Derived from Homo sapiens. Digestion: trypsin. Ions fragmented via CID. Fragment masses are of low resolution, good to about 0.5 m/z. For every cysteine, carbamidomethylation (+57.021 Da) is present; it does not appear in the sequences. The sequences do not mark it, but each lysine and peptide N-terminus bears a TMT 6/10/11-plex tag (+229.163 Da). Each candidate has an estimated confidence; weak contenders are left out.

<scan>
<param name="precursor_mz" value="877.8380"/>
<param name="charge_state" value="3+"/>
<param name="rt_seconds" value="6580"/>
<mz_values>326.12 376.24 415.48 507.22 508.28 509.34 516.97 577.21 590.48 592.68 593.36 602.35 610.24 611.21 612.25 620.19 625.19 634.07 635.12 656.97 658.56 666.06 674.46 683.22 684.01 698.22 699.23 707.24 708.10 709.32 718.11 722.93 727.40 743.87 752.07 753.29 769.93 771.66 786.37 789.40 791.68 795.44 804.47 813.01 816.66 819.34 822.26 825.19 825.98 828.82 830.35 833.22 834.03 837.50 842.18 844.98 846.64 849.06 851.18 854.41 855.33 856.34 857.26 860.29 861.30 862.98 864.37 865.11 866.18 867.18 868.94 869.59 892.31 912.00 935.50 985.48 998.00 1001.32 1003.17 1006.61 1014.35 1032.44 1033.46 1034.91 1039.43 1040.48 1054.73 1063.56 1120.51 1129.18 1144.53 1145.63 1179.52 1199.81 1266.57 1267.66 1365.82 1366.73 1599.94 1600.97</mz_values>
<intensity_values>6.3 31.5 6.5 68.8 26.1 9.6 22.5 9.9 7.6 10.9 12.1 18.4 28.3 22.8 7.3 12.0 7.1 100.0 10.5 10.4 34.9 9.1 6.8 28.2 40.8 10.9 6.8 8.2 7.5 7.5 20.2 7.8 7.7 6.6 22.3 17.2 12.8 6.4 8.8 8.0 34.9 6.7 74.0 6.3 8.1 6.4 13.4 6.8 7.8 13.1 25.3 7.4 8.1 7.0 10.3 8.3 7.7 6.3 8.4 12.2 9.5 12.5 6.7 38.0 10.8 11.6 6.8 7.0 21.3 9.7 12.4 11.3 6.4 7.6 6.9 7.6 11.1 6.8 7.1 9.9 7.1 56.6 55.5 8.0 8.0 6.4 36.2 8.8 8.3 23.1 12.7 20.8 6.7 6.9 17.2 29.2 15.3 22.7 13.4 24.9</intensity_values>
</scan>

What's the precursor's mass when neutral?
The calculation (m/z − 1.00728) × 3 returns 2630.492 Da.

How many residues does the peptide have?
Its length is 19 residues.

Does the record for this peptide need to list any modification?
Modifications to report: none.

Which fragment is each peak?
376.24 (y1), 507.22 (y2), 508.28 (y2 M+1), 516.97 (y7²⁺), 590.48 (y8²⁺), 602.35 (y3-H2O), 620.19 (y3), 634.07 (y9²⁺ or b9²⁺), 683.22 (y10²⁺ or b10²⁺), 698.22 (b4), 707.24 (y4), 718.11 (b11-H2O²⁺), 791.68 (b12-H2O²⁺), 795.44 (b5-NH3), 804.47 (y5-H2O), 822.26 (y5), 849.06 (b13²⁺), 854.41 (y13²⁺), 935.50 (y6), 1006.61 (b16²⁺), 1032.44 (y7), 1039.43 (b7), 1040.48 (b7 M+1), 1063.56 (b17²⁺), 1144.53 (y18²⁺), 1179.52 (y8), 1266.57 (y9 or b9), 1365.82 (b10 or y10), 1599.94 (b12)

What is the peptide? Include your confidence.
NLIQNLNNIVSFPLDSLMK (confidence 99%)

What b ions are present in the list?
b4, b7, b12, b13, b16 and b17.